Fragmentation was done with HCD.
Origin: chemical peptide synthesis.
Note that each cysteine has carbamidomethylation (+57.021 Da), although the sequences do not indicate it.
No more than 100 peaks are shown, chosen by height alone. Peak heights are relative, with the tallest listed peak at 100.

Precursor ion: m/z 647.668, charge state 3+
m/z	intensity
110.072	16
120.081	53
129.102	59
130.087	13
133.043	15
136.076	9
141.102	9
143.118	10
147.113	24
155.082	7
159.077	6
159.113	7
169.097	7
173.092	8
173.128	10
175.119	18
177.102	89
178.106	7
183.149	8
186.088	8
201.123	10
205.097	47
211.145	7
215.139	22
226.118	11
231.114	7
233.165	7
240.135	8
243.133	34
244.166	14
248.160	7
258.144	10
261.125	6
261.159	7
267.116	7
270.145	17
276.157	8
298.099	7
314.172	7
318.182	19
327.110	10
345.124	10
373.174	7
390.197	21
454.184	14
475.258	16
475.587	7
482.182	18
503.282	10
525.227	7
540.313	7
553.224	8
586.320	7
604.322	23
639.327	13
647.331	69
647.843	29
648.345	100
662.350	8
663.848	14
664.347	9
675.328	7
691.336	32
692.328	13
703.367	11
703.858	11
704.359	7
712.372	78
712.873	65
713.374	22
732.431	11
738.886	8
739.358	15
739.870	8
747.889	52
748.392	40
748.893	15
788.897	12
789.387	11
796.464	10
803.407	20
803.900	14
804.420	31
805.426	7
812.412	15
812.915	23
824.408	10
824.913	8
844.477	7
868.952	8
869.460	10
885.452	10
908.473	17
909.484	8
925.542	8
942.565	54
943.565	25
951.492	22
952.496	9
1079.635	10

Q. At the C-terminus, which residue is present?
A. It is lysine (K).

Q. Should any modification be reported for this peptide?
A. Modifications to report: none.

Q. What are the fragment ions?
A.
  147.11 y1
  276.16 y2
  390.20 y3
  503.28 y4
  604.32 y5
  732.43 y6
  942.57 y8
  1079.64 y9
  540.31 y9^2+
  663.85 y11^2+
  712.37 y12^2+
  747.89 y13^2+
  812.41 y14^2+
  868.95 y15^2+
  205.10 b2
  318.18 b3
  129.10 y1-H2O
  130.09 y1-NH3
  258.14 y2-H2O
  373.17 y3-NH3
  586.32 y5-H2O
  925.54 y8-NH3
  703.37 y12-H2O^2+
  703.86 y12-NH3^2+
  738.89 y13-H2O^2+
  803.41 y14-H2O^2+
  824.41 b15-H2O^2+
  177.10 a2
  141.10 int AP-CO
  169.10 int AP
  183.15 int PI-CO
  211.15 int PI
  215.14 int TI
  233.17 int FL-CO
  243.13 int LE
  261.16 int FL
  298.10 int CH
  314.17 int LEA
  327.11 int PSC-H2O
  345.12 int PSC
  482.18 int PSCH
  110.07 Imm-H
  120.08 Imm-F
  133.04 Imm-C(cam)
  178.11 a2 isotope
  664.35 y11^2+ isotope
  704.36 y12-NH3^2+ isotope
  712.87 y12^2+ isotope
  713.37 y12^2+ 2nd isotope
  748.39 y13^2+ isotope
  748.89 y13^2+ 2nd isotope
  812.92 y14^2+ isotope
  824.91 b15-H2O^2+ isotope
  869.46 y15^2+ isotope
  943.57 y8 isotope

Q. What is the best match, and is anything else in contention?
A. GFLEAPSCHPIKTINEK
Conf.: confident, 99%

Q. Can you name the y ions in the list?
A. y1, y2, y3, y4, y5, y6, y8, y9, y11, y12, y13, y14 and y15.

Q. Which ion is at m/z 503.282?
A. The ion y4 accounts for m/z 503.282: the last 4 residues (INEK), charge 1+.